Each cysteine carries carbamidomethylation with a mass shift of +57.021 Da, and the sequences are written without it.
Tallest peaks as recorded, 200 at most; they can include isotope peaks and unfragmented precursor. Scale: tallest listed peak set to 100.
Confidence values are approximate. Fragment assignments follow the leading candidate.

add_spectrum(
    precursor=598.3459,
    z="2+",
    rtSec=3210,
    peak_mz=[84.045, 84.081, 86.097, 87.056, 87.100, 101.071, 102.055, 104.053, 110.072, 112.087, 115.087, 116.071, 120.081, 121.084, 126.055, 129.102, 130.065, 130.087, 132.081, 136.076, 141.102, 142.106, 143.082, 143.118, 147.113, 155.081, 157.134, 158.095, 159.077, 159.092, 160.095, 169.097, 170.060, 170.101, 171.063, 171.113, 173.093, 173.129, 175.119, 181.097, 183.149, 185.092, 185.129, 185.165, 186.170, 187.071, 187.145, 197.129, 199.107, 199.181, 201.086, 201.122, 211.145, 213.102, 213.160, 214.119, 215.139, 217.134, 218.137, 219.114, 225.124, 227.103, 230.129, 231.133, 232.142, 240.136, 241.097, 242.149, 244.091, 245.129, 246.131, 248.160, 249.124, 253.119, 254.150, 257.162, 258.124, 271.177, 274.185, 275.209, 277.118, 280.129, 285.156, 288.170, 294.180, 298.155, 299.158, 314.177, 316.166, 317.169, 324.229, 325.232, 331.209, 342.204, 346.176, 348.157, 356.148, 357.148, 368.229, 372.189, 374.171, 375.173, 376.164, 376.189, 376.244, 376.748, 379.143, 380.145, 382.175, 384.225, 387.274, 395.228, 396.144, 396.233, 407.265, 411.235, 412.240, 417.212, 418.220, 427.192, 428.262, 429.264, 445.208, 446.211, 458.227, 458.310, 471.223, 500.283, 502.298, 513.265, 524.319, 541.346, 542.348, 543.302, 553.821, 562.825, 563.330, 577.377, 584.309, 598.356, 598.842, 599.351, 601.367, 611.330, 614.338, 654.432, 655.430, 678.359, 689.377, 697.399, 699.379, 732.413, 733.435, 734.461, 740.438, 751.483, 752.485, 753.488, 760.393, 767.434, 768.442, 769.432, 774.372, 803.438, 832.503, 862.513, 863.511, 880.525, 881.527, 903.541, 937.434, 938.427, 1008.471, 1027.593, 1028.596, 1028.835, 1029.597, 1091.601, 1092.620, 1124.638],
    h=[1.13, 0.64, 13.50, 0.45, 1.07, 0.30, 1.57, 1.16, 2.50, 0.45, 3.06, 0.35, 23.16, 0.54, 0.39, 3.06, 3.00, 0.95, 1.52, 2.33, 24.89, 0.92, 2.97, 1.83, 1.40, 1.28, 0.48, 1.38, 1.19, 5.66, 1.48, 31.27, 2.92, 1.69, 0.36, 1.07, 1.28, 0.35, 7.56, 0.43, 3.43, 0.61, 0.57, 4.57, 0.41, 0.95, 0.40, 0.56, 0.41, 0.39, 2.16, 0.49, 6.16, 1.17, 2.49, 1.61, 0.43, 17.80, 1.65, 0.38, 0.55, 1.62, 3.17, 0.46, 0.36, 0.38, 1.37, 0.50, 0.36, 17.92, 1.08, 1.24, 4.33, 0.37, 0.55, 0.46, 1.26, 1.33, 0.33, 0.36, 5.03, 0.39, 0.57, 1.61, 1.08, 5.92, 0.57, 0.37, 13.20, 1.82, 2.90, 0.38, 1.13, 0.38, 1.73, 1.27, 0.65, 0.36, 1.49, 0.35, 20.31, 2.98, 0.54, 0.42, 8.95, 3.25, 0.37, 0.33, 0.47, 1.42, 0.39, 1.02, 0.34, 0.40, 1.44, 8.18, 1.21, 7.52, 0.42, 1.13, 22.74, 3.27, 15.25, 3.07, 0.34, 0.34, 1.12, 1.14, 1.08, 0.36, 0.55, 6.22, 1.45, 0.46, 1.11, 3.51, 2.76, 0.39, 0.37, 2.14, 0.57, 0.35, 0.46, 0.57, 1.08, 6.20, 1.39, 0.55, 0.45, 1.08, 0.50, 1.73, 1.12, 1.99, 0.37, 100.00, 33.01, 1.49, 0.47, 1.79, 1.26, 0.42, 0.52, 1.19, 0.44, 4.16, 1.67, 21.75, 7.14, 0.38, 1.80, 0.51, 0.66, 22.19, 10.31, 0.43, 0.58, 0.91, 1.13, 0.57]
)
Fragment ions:
E-H2O immonium	84.045
L/I immonium	86.097
L/I immonium 13C	87.100
E immonium	102.055
R-NH3 immonium	112.087
F immonium	120.081
F immonium 13C	121.084
a2+	141.102
a2+ 13C	142.106
internal-PG	155.081
y1-NH3+	158.095
b2+	169.097
b2+ 13C	170.101
y1+	175.119
internal-PL-CO	183.149
internal-EP-CO	199.107
internal-PL	211.145
internal-PF-CO	217.134
internal-PF-CO 13C	218.137
internal-EP	227.103
internal-PF	245.129
internal-PF 13C	246.131
internal-FE-CO	249.124
internal-PGV	254.150
y2-NH3+	257.162
y5++	271.177
y2+	274.185
internal-FE	277.118
a3+	288.170
b3-H2O+	298.155
b3-H2O+ 13C	299.158
b3+	316.166
b3+ 13C	317.169
internal-PLL	324.229
internal-PLL 13C	325.232
y3+	331.209
internal-PFE	374.171
internal-PFE 13C	375.173
y7++	376.244
y7++ 13C	376.748
y4-NH3+	411.235
y4-NH3+ 13C	412.240
a4+	417.212
a4+ 13C	418.220
y4+	428.262
y4+ 13C	429.264
b4+	445.208
b4+ 13C	446.211
internal-PFEP	471.223
y5-NH3+	524.319
y5+	541.346
y5+ 13C	542.348
y10-H2O++	553.821
y10++	562.825
y10++ 13C	563.330
internal-PFEPL	584.309
y6+	654.432
y6+ 13C	655.430
y7-NH3+	734.461
y7+	751.483
y7+ 13C	752.485
y7+ 13C2	753.488
y8-H2O+	862.513
y8-H2O+ 13C	863.511
y8+	880.525
y8+ 13C	881.527
y9+	1027.593
y9+ 13C	1028.596
y9+ 13C2	1029.597
y10+	1124.638
Match: APFEPLLPGVR (very high, 99%)
PTMs: none
Chemical formula: C57H90N14O14
Calculated monoisotopic mass: 1194.6761 Da
Error: +1.0 ppm
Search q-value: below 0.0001
From protein: Acetylornithine aminotransferase (argD, Q0RFA9)
Residues: 159-169
Measured neutral mass: 1194.677 Da
Order taken from the database: none

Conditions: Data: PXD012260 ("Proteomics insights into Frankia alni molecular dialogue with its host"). Sample: Frankia alni ACN14a. The sample: strain: ACN14a. Proteolysis: trypsin. Source instrument: Q Exactive.